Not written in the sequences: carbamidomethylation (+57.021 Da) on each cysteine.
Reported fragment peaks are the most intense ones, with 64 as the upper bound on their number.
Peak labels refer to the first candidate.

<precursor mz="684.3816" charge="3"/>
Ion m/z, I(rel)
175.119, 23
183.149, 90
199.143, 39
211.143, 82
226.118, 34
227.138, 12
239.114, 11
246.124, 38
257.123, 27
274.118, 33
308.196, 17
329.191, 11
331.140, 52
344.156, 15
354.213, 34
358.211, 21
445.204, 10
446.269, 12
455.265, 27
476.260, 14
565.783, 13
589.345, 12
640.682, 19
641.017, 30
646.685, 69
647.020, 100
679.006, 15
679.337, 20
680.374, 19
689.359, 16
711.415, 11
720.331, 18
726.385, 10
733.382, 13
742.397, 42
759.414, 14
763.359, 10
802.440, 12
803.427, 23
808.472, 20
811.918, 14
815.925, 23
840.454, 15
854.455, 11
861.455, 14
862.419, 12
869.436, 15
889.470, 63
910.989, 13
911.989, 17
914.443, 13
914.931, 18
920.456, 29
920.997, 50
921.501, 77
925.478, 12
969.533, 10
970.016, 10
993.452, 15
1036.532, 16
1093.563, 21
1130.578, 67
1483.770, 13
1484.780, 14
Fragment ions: 257.123 [y2 +HT]; 344.156 [y3 +S]; 445.204 [y4 +T]; 720.331 [y6 +FQ]; 920.456 [y8 +SL]; 1130.578 [y10 +PL]; 1483.770 [y13 +PQK]; 742.397 [y13^2]; 815.925 [y14^2 +F]; 920.997 [y16^2 +PL]; 969.533 [y17^2 +P]; 646.685 [y17^3]; 211.143 [b2 +IP]; 308.196 [b3 +P]; 239.114 [y2-18]; 733.382 [y13-18^2]; 911.989 [y16-18^2]; 183.149 [a2]; 354.213 [int(PQK)]; 358.211 [int(PLF)]; 455.265 [int(PPLF)]; 680.374 [int(PPLFPQ)]; 711.415 [int(PLFPQK)]; 647.020 [y17^3 iso1]; 921.501 [y16^2 iso1]; 1484.780 [y13 iso1]
Suggested sequence: IPPLFPQKPLSLFQTSHT, firm
Theoretical neutral mass: 2050.1251 Da; Explained intensity: 55%; Protein match: Cell cycle and apoptosis regulator protein 2 (CCAR2, Q8N163); Location: 155-172; Organism: Homo sapiens; Neutral mass: 2050.123 Da; Residues the ladder does not order: P6-K8, P9-L10, S11-L12, F13-Q14, H17-T18

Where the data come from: Sample species: Homo sapiens. Experimental condition: strain: K562; treatment: none (nuclear proteome); extract: nuclear extract, FASP digest; method: label-free, SAX fractionation; fraction: SAX pH 8. Peptide fragmentation: HCD.